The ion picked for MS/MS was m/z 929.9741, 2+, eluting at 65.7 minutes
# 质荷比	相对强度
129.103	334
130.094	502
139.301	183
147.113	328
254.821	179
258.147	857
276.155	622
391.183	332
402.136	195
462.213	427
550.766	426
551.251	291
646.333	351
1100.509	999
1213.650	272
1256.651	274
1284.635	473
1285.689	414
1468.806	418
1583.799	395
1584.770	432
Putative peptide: DLSREELQEIALADEK
ID confidence: 90%
Modifications: none; Chemical formula: C78H131N21O31; Intensity explained: 67%; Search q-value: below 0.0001; Source protein: Leucine--tRNA ligase (leuS, Q04MJ2); Residues: 792-807; Residues the ladder does not order: D1-E9
Matched peaks:
m/z 147.11: y1
m/z 276.16: y2
m/z 391.18: y3
m/z 462.21: y4
m/z 646.33: y6
m/z 1100.51: b9
m/z 550.77: b9^2
m/z 1284.64: b11
m/z 1583.80: b14
m/z 129.10: y1-H2O
m/z 258.15: y2-H2O
m/z 1256.65: a11

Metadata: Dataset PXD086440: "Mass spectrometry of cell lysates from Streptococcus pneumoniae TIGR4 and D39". Organisms in this study: Streptococcus pneumoniae TIGR4 and Streptococcus pneumoniae D39. Cell lysates of Streptococcus pneumoniae strains TIGR4, a TIGR4 prp deletion mutant and D39 were fractionated by size-exclusion chromatography to identify an unknown protease. Protein bands from SDS-PAGE of the collected fractions were excised and identified by LC-MS/MS. Sample details: strain: D39; genotype: wild type; material: cell lysate; extract: size-exclusion fractions 4-5, >10 kDa, SDS-PAGE band. The proteins underwent trypsin digestion. For these measurements the instrument was Q Exactive HF.